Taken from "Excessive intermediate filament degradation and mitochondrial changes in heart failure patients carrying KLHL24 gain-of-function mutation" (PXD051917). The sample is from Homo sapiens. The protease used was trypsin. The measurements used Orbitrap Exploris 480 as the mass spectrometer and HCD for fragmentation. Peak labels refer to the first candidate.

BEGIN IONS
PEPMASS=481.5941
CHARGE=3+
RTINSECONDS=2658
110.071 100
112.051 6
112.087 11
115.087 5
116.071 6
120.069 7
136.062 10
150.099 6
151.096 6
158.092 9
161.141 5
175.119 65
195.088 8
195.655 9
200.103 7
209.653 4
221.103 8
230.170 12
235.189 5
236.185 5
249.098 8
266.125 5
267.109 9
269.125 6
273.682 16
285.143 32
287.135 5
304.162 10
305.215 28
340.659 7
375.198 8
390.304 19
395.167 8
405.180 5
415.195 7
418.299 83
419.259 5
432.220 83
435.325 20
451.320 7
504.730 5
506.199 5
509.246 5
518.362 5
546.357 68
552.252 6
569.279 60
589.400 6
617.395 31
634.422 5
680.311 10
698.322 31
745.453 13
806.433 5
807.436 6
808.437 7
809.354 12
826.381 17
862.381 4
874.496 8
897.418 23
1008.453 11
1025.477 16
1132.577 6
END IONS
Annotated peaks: 110.071 (immonium H) | 112.087 (immonium R-NH3) | 158.092 (y1-NH3) | 175.119 (y1) | 195.088 (internal HG) | 200.103 (internal QA) | 249.098 (internal EH-H2O) | 266.125 (internal HGA) | 267.109 (internal EH) | 285.143 (y5^2+) | 287.135 (y2-NH3) | 304.162 (y2) | 305.215 (whole tag) | 340.659 (y6-H2O^2+) | 375.198 (y3) | 390.304 (a1) | 395.167 (internal QEH) | 405.180 (y7-NH3^2+) | 415.195 (y4-NH3) | 418.299 (b1) | 432.220 (y4) | 504.730 (y9-NH3^2+) | 518.362 (a2) | 546.357 (b2) | 552.252 (y5-NH3) | 569.279 (y5) | 589.400 (a3) | 617.395 (b3) | 680.311 (y6-H2O) | 698.322 (y6) | 745.453 (b4) | 809.354 (y7-NH3) | 826.381 (y7) | 874.496 (b5) | 897.418 (y8) | 1008.453 (y9-NH3) | 1025.477 (y9)
Match: (+304.21)-LQAQEHGAER 0.99
PTMs: a TMTpro tag on the N-terminus; Molecular formula: C54[13C]7H100N18[15N]2O20; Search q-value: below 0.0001; Species: Homo sapiens; Measured neutral mass: 1441.760 Da; Order not fixed by the main ion series: none